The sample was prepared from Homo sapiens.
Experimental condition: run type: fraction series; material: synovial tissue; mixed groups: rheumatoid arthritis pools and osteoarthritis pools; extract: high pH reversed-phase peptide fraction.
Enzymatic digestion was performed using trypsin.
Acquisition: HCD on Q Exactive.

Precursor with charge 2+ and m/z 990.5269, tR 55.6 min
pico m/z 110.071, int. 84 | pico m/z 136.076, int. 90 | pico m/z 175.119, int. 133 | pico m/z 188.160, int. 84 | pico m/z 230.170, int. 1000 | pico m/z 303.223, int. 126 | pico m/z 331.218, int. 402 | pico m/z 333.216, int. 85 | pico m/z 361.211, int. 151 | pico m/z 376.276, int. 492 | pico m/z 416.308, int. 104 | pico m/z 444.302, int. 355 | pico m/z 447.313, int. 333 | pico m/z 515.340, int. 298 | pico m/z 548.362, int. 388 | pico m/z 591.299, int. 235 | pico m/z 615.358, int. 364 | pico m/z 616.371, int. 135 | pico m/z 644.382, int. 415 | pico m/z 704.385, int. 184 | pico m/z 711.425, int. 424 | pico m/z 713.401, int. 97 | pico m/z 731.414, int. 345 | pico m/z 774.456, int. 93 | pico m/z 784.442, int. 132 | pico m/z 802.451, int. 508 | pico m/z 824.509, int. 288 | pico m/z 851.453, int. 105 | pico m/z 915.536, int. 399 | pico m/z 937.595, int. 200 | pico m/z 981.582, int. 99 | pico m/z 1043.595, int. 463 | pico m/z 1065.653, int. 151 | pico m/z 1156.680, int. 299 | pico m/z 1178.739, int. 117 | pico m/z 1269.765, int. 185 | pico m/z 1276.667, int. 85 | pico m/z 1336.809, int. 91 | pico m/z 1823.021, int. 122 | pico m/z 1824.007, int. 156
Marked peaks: y1 = 175.119, y5 = 615.358, y11 = 1276.667, b1 = 361.211, b3 = 591.299, b4 = 704.385, b5 = 851.453, a1 = 333.216, cleaved tag = 230.170
Candidate: (+229.16)-MTELFQSLADLNNVR, 90%
Modifications: a TMT 6/10/11-plex tag on the N-terminus
Monoisotopic mass: 1979.0349 Da
Precursor mass error: +2.2 ppm
Matched intensity: 24%
Organism: Homo sapiens
Measured neutral mass: 1979.039 Da